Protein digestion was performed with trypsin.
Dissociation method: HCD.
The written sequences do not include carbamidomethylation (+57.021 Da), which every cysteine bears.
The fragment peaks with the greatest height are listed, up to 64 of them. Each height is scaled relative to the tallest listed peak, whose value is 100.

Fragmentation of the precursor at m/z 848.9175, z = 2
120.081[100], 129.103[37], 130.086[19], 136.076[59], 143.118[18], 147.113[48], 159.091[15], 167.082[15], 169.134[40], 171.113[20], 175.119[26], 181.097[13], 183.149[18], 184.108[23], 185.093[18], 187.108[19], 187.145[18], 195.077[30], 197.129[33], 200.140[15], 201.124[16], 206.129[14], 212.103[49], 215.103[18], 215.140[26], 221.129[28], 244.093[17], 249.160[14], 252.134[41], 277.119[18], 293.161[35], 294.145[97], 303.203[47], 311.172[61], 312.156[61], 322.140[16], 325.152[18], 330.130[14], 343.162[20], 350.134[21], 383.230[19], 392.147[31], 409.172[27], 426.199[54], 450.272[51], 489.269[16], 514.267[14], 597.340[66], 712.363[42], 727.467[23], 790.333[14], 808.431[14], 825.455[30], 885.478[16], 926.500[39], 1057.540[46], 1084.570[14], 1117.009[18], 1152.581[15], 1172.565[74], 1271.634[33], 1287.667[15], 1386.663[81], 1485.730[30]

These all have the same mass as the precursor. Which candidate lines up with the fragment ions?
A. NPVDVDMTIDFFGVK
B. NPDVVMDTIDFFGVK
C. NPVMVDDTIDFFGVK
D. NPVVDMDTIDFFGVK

Chosen: A (NPVDVDMTIDFFGVK).

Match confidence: 0.99
Ions assigned: y1 at 147.113, y3 at 303.203, y4 at 450.272, y5 at 597.340, y6 at 712.363, y7 at 825.455, y8 at 926.500, y9 at 1057.540, y10 at 1172.565, y11 at 1271.634, y12 at 1386.663, y13 at 1485.730, b2 at 212.103, b3 at 311.172, b4 at 426.199, y1-H2O at 129.103, y1-NH3 at 130.086, y7-NH3 at 808.431, b2-NH3 at 195.077, b3-H2O at 293.161, b3-NH3 at 294.145, b4-NH3 at 409.172, a2 at 184.108, PV-CO internal at 169.134, VD-CO internal at 187.108, TI-CO internal at 187.145, PV internal at 197.129, VD internal at 215.103, TI internal at 215.140, PVD internal at 312.156, DVD internal at 330.130, imm(F) at 120.081